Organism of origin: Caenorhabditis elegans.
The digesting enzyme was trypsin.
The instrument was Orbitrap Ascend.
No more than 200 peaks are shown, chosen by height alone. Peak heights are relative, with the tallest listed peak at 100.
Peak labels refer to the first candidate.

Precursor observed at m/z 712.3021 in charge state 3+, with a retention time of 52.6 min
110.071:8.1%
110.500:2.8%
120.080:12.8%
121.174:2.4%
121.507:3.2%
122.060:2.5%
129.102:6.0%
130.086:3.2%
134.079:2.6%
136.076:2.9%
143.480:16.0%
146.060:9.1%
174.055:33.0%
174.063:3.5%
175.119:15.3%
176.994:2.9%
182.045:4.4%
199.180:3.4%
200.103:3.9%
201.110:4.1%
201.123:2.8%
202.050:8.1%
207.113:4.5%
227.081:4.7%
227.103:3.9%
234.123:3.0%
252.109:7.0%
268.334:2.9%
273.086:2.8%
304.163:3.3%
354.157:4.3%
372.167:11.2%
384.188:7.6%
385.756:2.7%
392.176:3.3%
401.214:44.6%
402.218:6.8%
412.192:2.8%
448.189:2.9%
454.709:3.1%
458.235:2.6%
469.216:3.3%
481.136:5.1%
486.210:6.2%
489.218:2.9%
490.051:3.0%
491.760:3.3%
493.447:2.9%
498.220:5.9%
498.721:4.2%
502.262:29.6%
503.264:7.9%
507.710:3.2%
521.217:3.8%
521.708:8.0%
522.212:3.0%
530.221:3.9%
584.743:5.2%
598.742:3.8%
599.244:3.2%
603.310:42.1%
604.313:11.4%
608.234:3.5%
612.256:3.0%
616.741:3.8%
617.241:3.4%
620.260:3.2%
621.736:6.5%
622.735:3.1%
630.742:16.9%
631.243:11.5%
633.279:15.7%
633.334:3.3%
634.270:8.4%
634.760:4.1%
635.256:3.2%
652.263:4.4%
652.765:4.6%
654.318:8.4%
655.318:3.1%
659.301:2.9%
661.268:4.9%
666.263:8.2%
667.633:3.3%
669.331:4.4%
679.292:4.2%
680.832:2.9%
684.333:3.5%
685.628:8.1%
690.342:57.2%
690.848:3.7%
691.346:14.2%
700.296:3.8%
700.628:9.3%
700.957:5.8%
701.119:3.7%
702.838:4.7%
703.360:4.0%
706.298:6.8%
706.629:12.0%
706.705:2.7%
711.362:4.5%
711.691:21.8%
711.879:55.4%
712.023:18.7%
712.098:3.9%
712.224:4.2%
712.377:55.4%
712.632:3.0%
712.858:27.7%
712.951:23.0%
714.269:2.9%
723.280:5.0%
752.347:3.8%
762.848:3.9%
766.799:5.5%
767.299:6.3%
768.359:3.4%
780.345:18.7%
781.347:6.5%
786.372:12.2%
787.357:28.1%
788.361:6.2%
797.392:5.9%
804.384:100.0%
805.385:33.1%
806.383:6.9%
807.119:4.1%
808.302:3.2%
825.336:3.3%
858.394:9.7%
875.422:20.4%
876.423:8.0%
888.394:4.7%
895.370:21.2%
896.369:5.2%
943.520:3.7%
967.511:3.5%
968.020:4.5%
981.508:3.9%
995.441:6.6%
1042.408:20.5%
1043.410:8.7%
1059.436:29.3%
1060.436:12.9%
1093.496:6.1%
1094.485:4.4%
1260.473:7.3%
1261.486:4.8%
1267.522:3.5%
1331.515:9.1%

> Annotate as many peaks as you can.
imm. H (110.071); imm. F (120.080); y1 (175.119); y3(2+) (201.110); a2 (207.113); internal PE (227.103); internal HN (252.109); y2 (304.163); b3-H2O (354.157); b3 (372.167); y3-NH3 (384.188); y3 (401.214); y3 iso1 (402.218); b7(2+) (448.189); internal DM[+15.9949]W[+31.9898] (481.136); b4 (486.210); y4 (502.262); y4 iso1 (503.264); b8(2+) (521.708); b8(2+) iso1 (522.212); y5 (603.310); y5 iso1 (604.313); y10-NH3(2+) (612.256); b9-H2O(2+) (621.736); b9(2+) (630.742); b9(2+) iso1 (631.243); b5 (633.279); y15(3+) (634.270); b10(2+) (666.263); y6 (690.342); y6 iso1 (691.346); p-H2O(3+) (706.298); p-NH3(3+) (706.629); b11(2+) (723.280); a6 (752.347); b12(2+) (766.799); b12(2+) iso1 (767.299); b6 (780.345); b6 iso1 (781.347); y7-H2O (786.372); y7-NH3 (787.357); y7-NH3 iso1 (788.361); y7 (804.384); y7 iso1 (805.385); y7 iso2 (806.383); y8-NH3 (858.394); y8 (875.422); y8 iso1 (876.423); b7 (895.370); b7 iso1 (896.369); b8 (1042.408); b8 iso1 (1043.410); y9 (1093.496); b9 (1260.473); b9 iso1 (1261.486); b10-CH4SO (1267.522); b10 (1331.515)

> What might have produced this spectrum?
SFHNFFDM[+15.9949]W[+31.9898]ANSTTPER (high)